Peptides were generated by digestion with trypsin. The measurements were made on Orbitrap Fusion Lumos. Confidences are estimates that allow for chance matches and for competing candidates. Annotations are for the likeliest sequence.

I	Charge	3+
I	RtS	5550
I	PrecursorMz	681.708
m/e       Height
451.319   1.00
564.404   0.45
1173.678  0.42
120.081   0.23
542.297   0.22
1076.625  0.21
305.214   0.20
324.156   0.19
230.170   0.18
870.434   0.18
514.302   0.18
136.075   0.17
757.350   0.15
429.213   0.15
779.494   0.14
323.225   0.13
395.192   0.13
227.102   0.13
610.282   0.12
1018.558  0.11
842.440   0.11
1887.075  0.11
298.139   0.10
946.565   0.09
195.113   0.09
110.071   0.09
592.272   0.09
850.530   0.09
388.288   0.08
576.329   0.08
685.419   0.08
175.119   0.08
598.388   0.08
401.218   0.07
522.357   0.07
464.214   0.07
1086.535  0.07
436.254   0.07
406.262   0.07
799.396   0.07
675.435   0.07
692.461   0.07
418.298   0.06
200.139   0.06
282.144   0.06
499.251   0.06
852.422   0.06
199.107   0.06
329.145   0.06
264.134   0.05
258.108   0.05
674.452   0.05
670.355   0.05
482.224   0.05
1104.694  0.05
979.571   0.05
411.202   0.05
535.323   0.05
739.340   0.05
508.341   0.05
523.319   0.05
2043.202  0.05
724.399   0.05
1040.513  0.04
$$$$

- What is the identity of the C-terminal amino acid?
  Lysine, K.

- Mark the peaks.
  y(1) = 451.32; y(2) = 564.40; y(8) = 1173.68; imm(F) = 120.08; int(PPSFL) = 542.30; y(7) = 1076.63; tag ion = 305.21; int(PPE) = 324.16; b(8) = 870.43; b(7) = 757.35; int(PPSF) = 429.21; y(4) = 779.49; int(EAPP) = 395.19; int(PE) = 227.10; b(6) = 610.28; a(8) = 842.44; int(EAP) = 298.14; int(PP) = 195.11; b(6)-H2O = 592.27; y(5) = 850.53; y(3)-NH3 = 675.44; y(3) = 692.46; int(PPS) = 282.14; b(8)-H2O = 852.42; int(PE-CO) = 199.11; b(3) = 329.15; int(PPS-H2O) = 264.13; b(2) = 258.11; y(3)-H2O = 674.45; int(PPEAS) = 482.22; y(6) = 979.57; b(7)-H2O = 739.34

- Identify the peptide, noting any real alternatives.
  QEAPPSFLPPEASQLK(+304.21), almost certain

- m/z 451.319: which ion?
  The annotation at m/z 451.319 is y(1), which stands for the last residue (K), charge 1+.

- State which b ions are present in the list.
  b2, b3, b6, b7 and b8.

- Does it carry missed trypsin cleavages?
  Zero.